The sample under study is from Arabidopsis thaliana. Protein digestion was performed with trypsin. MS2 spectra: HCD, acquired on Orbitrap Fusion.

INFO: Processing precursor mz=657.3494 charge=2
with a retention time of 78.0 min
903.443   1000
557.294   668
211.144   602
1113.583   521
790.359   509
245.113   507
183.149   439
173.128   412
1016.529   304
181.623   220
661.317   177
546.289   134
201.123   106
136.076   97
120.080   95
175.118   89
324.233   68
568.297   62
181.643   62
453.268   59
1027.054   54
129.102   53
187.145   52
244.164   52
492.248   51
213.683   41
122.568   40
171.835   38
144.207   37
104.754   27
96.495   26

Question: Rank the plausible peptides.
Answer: TVPLIEDEIER
Reliability: 99%
Also possible: none close

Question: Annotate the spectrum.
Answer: 175.12 = y(1) | 546.29 = y(4) | 661.32 = y(5) | 790.36 = y(6) | 903.44 = y(7) | 1016.53 = y(8) | 1113.58 = y(9) | 557.29 = y(9)++ | 201.12 = b(2) | 173.13 = a(2) | 183.15 = internal-PL-CO | 211.14 = internal-PL | 453.27 = internal-PLIE | 568.30 = internal-PLIED

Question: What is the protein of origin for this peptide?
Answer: CRAL-TRIO domain-containing protein (At1g01630, A0A178W2W3), residues 18 to 28 (other genes whose proteins hold it: 3).

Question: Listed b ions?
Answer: b2.

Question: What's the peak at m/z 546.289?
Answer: The ion y(4) gives the peak at m/z 546.289; it corresponds to the last 4 residues (EIER), charge 1+.

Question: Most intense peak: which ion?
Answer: The annotation at m/z 903.443 is y(7), which stands for the last 7 residues (IEDEIER), charge 1+.